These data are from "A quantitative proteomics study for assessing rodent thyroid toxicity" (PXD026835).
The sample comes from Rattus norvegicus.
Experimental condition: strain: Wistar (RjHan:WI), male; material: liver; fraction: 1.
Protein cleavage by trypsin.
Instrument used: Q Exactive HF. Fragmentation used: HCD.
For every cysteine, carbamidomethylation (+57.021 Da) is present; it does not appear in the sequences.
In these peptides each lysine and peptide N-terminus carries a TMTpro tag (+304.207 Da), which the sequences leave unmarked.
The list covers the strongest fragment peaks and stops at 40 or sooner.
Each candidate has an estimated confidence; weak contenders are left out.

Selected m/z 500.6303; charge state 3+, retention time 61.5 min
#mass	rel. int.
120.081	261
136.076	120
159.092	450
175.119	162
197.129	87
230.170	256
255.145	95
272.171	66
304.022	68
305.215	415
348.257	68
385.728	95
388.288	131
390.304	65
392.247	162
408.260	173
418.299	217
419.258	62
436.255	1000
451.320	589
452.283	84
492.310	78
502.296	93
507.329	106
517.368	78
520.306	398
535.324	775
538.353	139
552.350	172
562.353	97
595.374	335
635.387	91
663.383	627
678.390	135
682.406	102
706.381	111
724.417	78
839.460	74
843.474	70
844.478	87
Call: MVQLEGSK
P(correct): 0.99
Modifications: only the fixed ones
Chemical formula: C53[13C]14H116N12[15N]4O19S
Precursor mass error: +1.1 ppm
Share of listed intensity explained: 53%
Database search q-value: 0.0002
Neutral mass: 1498.869 Da
Peak annotations:
451.320: y1
538.353: y2
595.374: y3
724.417: y4
419.258: y5²⁺
436.255: b1
535.324: b2
663.383: b3
408.260: a1
507.329: a2
635.387: a3
305.215: intact tag